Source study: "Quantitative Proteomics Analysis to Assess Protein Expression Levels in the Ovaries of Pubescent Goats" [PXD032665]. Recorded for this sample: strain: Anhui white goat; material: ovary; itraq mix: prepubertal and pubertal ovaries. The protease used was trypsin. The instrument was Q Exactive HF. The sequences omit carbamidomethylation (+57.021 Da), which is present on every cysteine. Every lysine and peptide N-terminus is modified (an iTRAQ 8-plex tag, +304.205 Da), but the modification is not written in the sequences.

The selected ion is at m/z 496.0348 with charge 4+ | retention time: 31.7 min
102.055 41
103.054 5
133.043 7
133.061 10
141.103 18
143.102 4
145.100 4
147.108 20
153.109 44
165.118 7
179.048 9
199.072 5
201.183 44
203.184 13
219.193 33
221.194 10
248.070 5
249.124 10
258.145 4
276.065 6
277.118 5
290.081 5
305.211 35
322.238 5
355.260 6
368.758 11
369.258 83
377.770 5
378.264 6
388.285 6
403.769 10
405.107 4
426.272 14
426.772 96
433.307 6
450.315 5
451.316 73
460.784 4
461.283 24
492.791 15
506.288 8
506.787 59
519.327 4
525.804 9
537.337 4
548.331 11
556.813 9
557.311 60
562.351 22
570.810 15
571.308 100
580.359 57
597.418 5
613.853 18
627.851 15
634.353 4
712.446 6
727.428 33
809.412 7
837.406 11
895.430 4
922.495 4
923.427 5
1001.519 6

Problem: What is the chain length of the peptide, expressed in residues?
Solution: Number of residues: 8.

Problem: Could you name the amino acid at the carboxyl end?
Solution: Lysine, i.e. K.

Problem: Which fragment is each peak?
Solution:
y1 451.316
y2 580.359
y3 727.428
b1^2 369.258
b2^2 426.772
b3^2 506.787
b4^2 571.308
b5^2 627.851
y1-18 433.307
y2-18 562.351
int N(+0.98)C-28 248.070
int FE-28 249.124
int N(+0.98)C 276.065
int FE 277.118
int CE 290.081
int N(+0.98)CE 405.107
E immonium 102.055
C(cam) immonium 133.043
intact tag 305.211

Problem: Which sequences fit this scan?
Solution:
#1 KN(+0.98)CELFEK, 99%

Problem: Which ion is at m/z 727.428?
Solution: m/z 727.428 represents y3, namely the last 3 residues (FEK), charge 1+.

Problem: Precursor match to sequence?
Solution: The m/z should be 496.0352 in theory, so the error is -0.9 ppm.

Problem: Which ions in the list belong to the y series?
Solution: y1, y2 and y3.

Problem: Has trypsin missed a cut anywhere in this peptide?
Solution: Missed sites: 1, after K1.